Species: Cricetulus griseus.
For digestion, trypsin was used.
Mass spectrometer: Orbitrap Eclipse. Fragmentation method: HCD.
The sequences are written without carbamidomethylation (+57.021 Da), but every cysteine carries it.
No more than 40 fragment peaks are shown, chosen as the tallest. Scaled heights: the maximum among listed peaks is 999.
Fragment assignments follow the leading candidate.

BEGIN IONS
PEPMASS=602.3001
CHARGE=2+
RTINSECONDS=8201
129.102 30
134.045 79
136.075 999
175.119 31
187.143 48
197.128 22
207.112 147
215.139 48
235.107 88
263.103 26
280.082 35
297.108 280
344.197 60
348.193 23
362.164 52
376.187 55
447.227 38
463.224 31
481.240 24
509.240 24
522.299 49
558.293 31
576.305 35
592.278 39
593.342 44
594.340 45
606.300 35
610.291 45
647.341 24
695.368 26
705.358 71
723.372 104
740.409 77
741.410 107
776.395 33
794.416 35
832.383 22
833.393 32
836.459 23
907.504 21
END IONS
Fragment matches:
y1: 134.05
immonium Y: 136.08
a2: 187.14
b2-H2O: 197.13
internal AY-CO: 207.11
b2: 215.14
internal AY: 235.11
internal DF: 263.10
y2: 297.11
b3-H2O: 344.20
internal TFV: 348.19
internal DFI: 376.19
internal DFIA: 447.23
y4-H2O: 463.22
internal FVDF: 509.24
b5-H2O: 558.29
b5: 576.31
y5-H2O: 610.29
b6-H2O: 705.36
b6: 723.37
b7: 836.46
b8: 907.50
Interpretation: ITFVDFIAYD
Chance of being right: 50%
Alternatives: ITFVDFLAYD - 50%